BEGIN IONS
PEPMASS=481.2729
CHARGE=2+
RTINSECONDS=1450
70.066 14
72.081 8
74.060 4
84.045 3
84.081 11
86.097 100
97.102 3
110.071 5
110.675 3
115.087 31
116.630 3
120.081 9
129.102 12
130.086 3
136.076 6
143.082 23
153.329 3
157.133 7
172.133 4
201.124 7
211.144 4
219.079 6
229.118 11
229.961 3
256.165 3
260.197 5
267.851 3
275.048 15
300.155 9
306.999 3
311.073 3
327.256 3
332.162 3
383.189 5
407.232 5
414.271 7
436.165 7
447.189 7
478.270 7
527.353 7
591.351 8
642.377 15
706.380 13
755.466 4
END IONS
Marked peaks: y2 +IK 260.197; y3 +M(ox) 407.232; y4 +A 478.270; y5 +I 591.351; y6 +D 706.380; b2 +AA 143.082; b3 +L 256.165; y1-H2O 129.102; y1-NH3 130.086; y4-CH4SO 414.271; y5-CH4SO 527.353; y6-CH4SO 642.377; y7-CH4SO 755.466; a2 115.087; internal-LD-CO 201.124; internal-AM(ox) 219.079; internal-LD 229.118; internal-ALD 300.155; internal-IAM(ox) 332.162; internal-DIAM(ox) 447.189; imm. K-NH3 84.081; imm. L/I 86.097
Top hit: AALDIAM(ox)IK
Confidence: 0.99
Elemental formula: C42H76N10O13S
Calculated monoisotopic mass: 960.5314 Da
Precursor mass error: -0.2 ppm
Matched intensity: 72%
Bond coverage: 6 of 8
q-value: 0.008
Source protein: Acyl-CoA dehydrogenase family member 10 (ACAD10, Q6JQN1)
Neutral mass: 960.531 Da
Order not shown by the fragments: I8-K9

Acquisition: This one is from Homo sapiens. Recorded for this sample: material: kidney tumour tissue; clinical group: renal cell carcinoma; extract: HLA class I immunopeptides (W6/32 immunoprecipitation); fraction: 4. Keep in mind that nobody digested this sample with a protease before measuring it. Spectra were acquired on Q Exactive HF.